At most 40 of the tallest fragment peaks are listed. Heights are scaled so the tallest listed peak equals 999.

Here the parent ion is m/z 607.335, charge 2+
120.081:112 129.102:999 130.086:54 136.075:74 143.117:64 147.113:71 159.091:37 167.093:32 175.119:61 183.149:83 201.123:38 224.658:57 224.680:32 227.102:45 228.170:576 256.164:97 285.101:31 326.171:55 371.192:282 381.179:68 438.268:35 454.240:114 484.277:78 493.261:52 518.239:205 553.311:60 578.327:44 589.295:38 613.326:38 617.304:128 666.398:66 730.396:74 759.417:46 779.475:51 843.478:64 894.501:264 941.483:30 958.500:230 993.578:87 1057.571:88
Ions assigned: y1 (147.113) | y3 (381.179) | y4 (518.239) | y5 (617.304) | y6 (730.396) | y7 (843.478) | y8 (958.500) | y9 (1057.571) | b2 (256.164) | b3 (371.192) | b4 (484.277) | y1-NH3 (130.086) | y4-CH4SO (454.240) | y5-CH4SO (553.311) | y7-CH4SO (779.475) | y8-CH4SO (894.501) | y8-NH3 (941.483) | y9-CH4SO (993.578) | a1 (129.102) | a2 (228.170) | internal-HM(ox) (285.101)
Hits:
- (cam)-VVDLIVHM(ox)SK, probability 85%
- another sequence or form, probability 15%
Modifications: carbamidomethylation on the N-terminus and oxidation on M8
Molecular formula: C53H92N14O16S
Theoretical neutral mass: 1212.6536 Da
Intensity explained: 78%
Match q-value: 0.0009
Neutral mass: 1212.655 Da

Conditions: The sample under study is from Arabidopsis thaliana. Sample conditions: material: anthers; time: flower stage 12-15; extract: immunoprecipitate. Cleaved with trypsin. The fragmentation method was HCD, and the measurements were made on LTQ.